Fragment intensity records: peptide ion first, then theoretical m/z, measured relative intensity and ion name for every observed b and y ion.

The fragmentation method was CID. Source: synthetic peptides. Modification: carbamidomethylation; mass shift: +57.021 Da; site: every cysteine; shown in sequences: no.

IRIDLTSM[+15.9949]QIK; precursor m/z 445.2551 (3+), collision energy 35
147.113	17	y1
260.197	6	y2
306.197	17	b5²⁺
311.665	44	y5²⁺
356.721	67	b6²⁺
362.189	56	y6²⁺
388.255	11	y3
400.237	22	b7²⁺
473.755	11	b8²⁺
498.303	22	b4
535.291	33	y4
537.784	17	b9²⁺
594.326	100	b10²⁺
610.837	17	y10²⁺
611.388	50	b5
622.323	94	y5
712.435	17	b6
723.371	17	y6

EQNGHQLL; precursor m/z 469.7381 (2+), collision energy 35
245.186	24	y2
258.108	11	b2
341.188	18	y6²⁺
347.649	5	b6²⁺
372.151	39	b3
373.245	29	y3
404.191	100	b7²⁺
405.217	34	y7²⁺
429.173	5	b4
510.303	8	y4
566.232	8	b5
567.325	32	y5
681.368	61	y6
694.290	16	b6
807.374	18	b7
809.426	8	y7

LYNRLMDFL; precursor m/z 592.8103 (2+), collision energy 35
277.155	6	b2
279.170	15	y2
330.695	1	b5²⁺
391.198	2	b3
394.197	10	y3
396.215	2	b6²⁺
453.729	6	b7²⁺
454.737	3	y7²⁺
525.238	8	y4
527.263	100	b8²⁺
536.268	21	y8²⁺
547.299	10	b4
638.322	3	y5
660.383	15	b5
791.423	41	b6
794.423	5	y6
906.450	34	b7
908.466	23	y7
1053.519	15	b8
1071.529	1	y8

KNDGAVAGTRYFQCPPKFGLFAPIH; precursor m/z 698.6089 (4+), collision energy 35
358.172	9	b3
366.214	23	y3
437.251	6	y4
486.231	6	b5
567.289	3	b11²⁺
584.319	9	y5
585.299	9	b6
612.350	17	y11²⁺
640.823	11	b12²⁺
656.336	3	b7
680.004	11	b18³⁺
704.852	20	b13²⁺
712.700	3	y18³⁺
713.358	6	b8
736.705	11	b20³⁺
754.425	17	y7
756.395	14	y13²⁺
769.402	11	y20³⁺
784.867	74	b14²⁺
785.728	34	b21³⁺
793.081	9	y21³⁺
809.407	17	b22³⁺
812.088	34	y22³⁺
829.929	6	y14²⁺
833.394	20	b15²⁺
841.758	54	b23³⁺
850.430	37	y23³⁺
879.453	100	b24³⁺
881.920	6	b16²⁺
901.493	20	y8
911.461	3	y15²⁺
945.968	20	b17²⁺
970.506	3	b10
1019.502	6	b18²⁺
1068.546	17	y18²⁺
1104.555	11	b20²⁺
1126.641	6	y10
1153.599	6	y20²⁺
1178.089	3	b21²⁺
1213.607	11	b22²⁺
1223.693	3	y11

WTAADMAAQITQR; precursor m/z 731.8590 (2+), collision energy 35
288.134	14	b2
303.178	16	y2
359.171	10	b3
394.225	2	y7²⁺
404.225	72	y3
430.208	12	b4
459.745	8	y8²⁺
517.309	63	y4
545.235	21	b5
552.777	3	y10²⁺
588.296	20	y11²⁺
638.819	10	y12²⁺
645.368	73	y5
676.276	25	b6
716.405	100	y6
747.313	19	b7
787.442	94	y7
818.350	21	b8
918.483	74	y8
946.409	29	b9
1033.510	70	y9
1059.493	41	b10
1104.547	36	y10
1160.541	14	b11
1175.584	76	y11
1276.631	6	y12
1288.599	17	b12

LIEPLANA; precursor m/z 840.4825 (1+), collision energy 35
275.135	2	y3
388.219	1	y4
453.271	1	b4
485.272	100	y5
566.355	6	b5
614.314	19	y6
637.392	46	b6
751.435	26	b7

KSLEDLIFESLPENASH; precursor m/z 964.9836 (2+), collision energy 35
314.146	2	y3
427.704	2	y8²⁺
428.189	8	y4
458.261	4	b4
538.287	1	b9²⁺
557.231	3	y5
573.288	12	b5
638.345	2	b11²⁺
654.284	100	y6
686.372	12	b6
767.368	20	y7
799.456	47	b7
800.878	22	y14²⁺
843.933	1	b15²⁺
854.400	38	y8
946.524	20	b8
983.443	19	y9
1075.567	28	b9
1130.511	73	y10
1162.599	16	b10
1243.595	22	y11
1275.683	66	b11
1356.679	16	y12
1372.736	1	b12
1471.706	7	y13
1501.778	5	b13
1600.749	2	y14
1615.821	2	b14
1686.859	7	b15
1713.833	2	y15
1773.891	10	b16
1800.865	2	y16

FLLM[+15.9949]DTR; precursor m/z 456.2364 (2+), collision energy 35
175.119	1	y1
261.160	33	b2
276.167	33	y2
326.160	25	y5²⁺
374.244	6	b3
382.702	7	y6²⁺
391.194	8	y3
521.279	3	b4
538.229	22	y4
636.306	26	b5
651.313	100	y5
737.354	1	b6
764.397	5	y6

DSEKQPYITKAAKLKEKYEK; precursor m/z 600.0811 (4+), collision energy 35
232.790	7	y5³⁺
332.109	4	b3
343.161	4	b6²⁺
403.240	4	y10³⁺
412.729	5	y6²⁺
421.219	4	b11³⁺
424.693	4	b7²⁺
439.219	7	y3
445.938	5	y11³⁺
460.204	14	b4
469.271	9	y7²⁺
479.621	9	y12³⁺
481.235	5	b8²⁺
487.596	4	b13³⁺
517.315	20	y13³⁺
525.291	4	b14³⁺
531.759	9	b9²⁺
533.319	5	y8²⁺
567.314	61	y4
567.989	48	b15³⁺
568.837	20	y9²⁺
571.670	98	y14³⁺
588.262	38	b5
604.356	12	y10²⁺
631.325	4	b11²⁺
646.707	9	y16³⁺
653.702	7	b17³⁺
666.843	4	b12²⁺
668.403	25	y11²⁺
685.315	9	b6
689.405	30	y17³⁺
696.356	23	y5
708.056	9	b18³⁺
718.927	61	y12²⁺
730.891	12	b13²⁺
732.419	16	y18³⁺
751.070	100	b19³⁺
761.430	5	y19³⁺
775.469	55	y13²⁺
787.433	5	b14²⁺
824.451	9	y6
848.378	21	b7
851.480	4	b15²⁺
857.001	7	y14²⁺
905.527	21	y15²⁺
937.535	7	y7
961.463	12	b8
969.557	5	y16²⁺
980.049	4	b17²⁺
1061.581	5	b18²⁺
1062.510	5	b9
1065.630	2	y8

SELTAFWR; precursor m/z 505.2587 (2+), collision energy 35
175.119	5	y1
217.082	48	b2
330.166	25	b3
361.198	17	y2
397.221	17	y6²⁺
431.214	23	b4
461.743	1	y7²⁺
508.267	16	y3
579.304	47	y4
649.319	9	b6
680.352	79	y5
793.436	100	y6
835.398	5	b7